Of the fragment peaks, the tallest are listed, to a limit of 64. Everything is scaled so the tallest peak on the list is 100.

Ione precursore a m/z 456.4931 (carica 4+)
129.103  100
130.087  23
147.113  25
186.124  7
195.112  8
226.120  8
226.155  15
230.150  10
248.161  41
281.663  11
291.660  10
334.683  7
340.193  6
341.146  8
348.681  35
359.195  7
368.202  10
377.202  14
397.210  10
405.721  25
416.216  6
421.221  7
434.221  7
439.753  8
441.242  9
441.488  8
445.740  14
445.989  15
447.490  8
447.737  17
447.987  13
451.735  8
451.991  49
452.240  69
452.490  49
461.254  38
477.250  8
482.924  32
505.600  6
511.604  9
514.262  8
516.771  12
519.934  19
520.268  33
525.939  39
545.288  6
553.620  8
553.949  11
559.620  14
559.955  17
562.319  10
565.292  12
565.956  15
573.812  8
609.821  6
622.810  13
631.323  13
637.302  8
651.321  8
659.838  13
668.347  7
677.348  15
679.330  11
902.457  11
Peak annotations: y1-18 (129.103); y1-17 (130.087); y1 (147.113); int(GK) (186.124); int(PQ) (226.120); int(PK) (226.155); y2-18 (230.150); y2 (248.161); y5^2+ (281.663); b4^2+ (291.660); b8^3+ (340.193); int(PEN) (341.146); b5^2+ (348.681); y3-18 (359.195); y3 (377.202); b6^2+ (397.210); int(GKET) (416.216); b10^3+ (421.221); y8^2+ (451.735); p-18^4+ (451.991); p-17^4+ (452.240); p-17^4+ isotope (452.490); b7^2+ (461.254); b12^3+ (482.924); b13^3+ (525.939); y5-17 (545.288); b14^3+ (559.620); b14^3+ isotope (559.955); y5 (562.319); b4-17 (565.292); b9^2+ (573.812); b10-17^2+ (622.810); b10^2+ (631.323); b11-17^2+ (651.321); b11^2+ (659.838); y6 (677.348); b5-17 (679.330); y8 (902.457)
Best candidate: (+43.01)-RRPENPKPQDGKETK
Match confidence: 0.70
Could also be: another sequence or form [0.30]

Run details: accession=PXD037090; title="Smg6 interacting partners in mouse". organism=Mus musculus. Experimental condition: material: testis lysate; treatment: immunoprecipitation with anti-SMG6. Digest: trypsin. The peptide ions were fragmented by HCD; the mass spectrometer was LTQ Orbitrap Elite.